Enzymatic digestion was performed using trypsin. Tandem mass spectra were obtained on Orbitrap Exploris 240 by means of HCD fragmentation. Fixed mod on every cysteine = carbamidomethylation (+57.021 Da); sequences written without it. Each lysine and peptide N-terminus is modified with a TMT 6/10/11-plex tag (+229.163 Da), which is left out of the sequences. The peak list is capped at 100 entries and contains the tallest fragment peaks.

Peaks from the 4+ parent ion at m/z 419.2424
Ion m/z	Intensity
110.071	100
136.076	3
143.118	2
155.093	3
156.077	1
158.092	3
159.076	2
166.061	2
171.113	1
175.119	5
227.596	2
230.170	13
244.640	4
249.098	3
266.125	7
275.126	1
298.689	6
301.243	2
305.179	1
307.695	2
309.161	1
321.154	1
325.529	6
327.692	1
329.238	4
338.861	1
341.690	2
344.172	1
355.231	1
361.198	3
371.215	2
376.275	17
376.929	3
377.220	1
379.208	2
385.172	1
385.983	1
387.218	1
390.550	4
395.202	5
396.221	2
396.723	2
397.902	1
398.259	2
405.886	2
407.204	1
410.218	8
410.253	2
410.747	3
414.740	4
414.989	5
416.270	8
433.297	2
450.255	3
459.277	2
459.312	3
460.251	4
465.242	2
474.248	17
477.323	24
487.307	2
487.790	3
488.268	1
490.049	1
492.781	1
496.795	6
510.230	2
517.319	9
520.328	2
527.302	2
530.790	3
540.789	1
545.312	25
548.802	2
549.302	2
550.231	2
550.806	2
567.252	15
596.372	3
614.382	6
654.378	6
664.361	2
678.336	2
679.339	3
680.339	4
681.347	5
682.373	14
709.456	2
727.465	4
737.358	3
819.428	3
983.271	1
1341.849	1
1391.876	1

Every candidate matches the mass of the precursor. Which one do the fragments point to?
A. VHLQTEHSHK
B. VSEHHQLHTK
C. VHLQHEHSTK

The answer is B, VSEHHQLHTK. Per candidate, the matched b and y ions number 2 for A, 16 for B and 3 for C.

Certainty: 0.99
Interpreted peaks: 376.275: y1 +K, 477.323: y2 +T, 614.382: y3 +H, 307.695: y3^2, 727.465: y4 +L, 496.795: y6^2 +HQ, 377.220: y7^3 +H, 329.238: b1 +V, 416.270: b2 +S, 545.312: b3 +E, 682.373: b4 +H, 341.690: b4^2, 819.428: b5 +H, 410.218: b5^2, 474.248: b6^2 +Q, 530.790: b7^2 +L, 459.312: y2-18, 596.372: y3-18, 298.689: y3-18^2, 709.456: y4-18, 355.231: y4-18^2, 487.790: y6-18^2, 398.259: b2-18, 527.302: b3-18, 664.361: b4-18, 465.242: b6-18^2, 301.243: a1, 517.319: a3, 654.378: a4, 414.740: p-18^4, 414.989: p-17^4, 266.125: internal-HQ, 275.126: internal-HH, 379.208: internal-HQL, 110.071: immonium H, 230.170: intact tag